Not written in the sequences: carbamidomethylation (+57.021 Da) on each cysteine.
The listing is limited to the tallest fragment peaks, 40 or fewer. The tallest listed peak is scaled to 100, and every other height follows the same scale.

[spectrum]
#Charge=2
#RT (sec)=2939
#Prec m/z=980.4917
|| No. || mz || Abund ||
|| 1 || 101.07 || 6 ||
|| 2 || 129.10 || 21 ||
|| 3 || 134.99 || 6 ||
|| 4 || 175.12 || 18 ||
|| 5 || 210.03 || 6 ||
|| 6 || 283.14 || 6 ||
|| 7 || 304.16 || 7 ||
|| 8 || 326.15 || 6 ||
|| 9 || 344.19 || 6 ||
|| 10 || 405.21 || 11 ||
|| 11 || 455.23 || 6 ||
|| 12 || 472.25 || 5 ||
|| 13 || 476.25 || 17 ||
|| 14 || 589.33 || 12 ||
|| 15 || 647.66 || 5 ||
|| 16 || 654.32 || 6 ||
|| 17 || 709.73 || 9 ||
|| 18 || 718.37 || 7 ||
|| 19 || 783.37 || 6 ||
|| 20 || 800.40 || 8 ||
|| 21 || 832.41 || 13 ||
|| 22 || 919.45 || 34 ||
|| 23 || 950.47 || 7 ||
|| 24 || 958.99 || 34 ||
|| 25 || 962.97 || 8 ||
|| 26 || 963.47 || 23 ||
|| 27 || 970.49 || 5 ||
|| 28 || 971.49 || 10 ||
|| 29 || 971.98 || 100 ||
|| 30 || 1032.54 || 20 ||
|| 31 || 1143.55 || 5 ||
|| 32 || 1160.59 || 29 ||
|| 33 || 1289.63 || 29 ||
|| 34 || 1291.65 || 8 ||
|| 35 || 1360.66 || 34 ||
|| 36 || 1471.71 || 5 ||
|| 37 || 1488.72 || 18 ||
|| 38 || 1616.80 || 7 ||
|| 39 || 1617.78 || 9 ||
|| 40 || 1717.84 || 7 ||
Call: (carb)-KATQQAEQLSNELATER - 0.99
Precursor mass error: +1.6 ppm; Matched intensity: 73%; Backbone bonds with an ion: 15 of 16; Protein match: Myosin-11 (MYH11, P35749); Protein positions: 1761-1777; Protein's organism: Homo sapiens; Precursor neutral mass: 1958.969 Da; Order taken from the database: K1-A2
Annotated peaks:
ion	m/z
precursor-NH3^2+	971.98
y8	919.45
y12	1360.66
y10	1160.59
y11	1289.63
y9	1032.54
y13	1488.72
y1	175.12
y4	476.25
y7	832.41
y5	589.33
y3	405.21
precursor-H2O^2+	971.49
b7	800.40
y2	304.16
y14	1616.80
y6	718.37
y15	1717.84
b6-NH3	654.32
b4-NH3	455.23
b7-NH3	783.37
imm. Q	101.07
b3	344.19
y10-NH3	1143.55
y13-NH3	1471.71
b4	472.25

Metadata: Species of origin: Homo sapiens. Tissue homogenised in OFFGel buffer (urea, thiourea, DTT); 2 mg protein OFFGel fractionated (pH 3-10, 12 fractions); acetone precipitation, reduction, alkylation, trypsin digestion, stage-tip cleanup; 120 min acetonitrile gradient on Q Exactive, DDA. The peptides come from proteins digested with trypsin. Fragmentation type: HCD.